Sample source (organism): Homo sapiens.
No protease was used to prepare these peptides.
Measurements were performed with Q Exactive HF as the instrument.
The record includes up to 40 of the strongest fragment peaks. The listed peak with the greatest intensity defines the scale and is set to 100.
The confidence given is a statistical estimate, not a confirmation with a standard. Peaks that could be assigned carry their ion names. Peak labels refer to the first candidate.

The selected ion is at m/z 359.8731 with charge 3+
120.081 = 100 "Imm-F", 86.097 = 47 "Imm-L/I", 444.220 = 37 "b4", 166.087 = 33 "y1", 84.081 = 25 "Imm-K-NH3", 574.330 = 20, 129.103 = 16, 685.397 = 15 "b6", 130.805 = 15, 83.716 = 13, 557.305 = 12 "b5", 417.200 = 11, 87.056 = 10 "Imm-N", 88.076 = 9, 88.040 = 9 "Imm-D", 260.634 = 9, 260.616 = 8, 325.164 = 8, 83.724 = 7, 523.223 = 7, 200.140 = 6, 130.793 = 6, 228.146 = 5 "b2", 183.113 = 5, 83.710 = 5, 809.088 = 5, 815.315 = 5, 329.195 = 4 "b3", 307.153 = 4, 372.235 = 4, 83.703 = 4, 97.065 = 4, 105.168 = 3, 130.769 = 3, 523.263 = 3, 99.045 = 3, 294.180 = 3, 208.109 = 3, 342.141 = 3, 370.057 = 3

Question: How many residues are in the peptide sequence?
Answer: The peptide is 9 residues long.

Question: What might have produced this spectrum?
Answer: RATDLKNLF (firm)

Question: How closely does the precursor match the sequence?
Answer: Theoretical m/z 359.8732; mass error -0.3 ppm.

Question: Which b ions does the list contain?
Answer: b2, b3, b4, b5 and b6.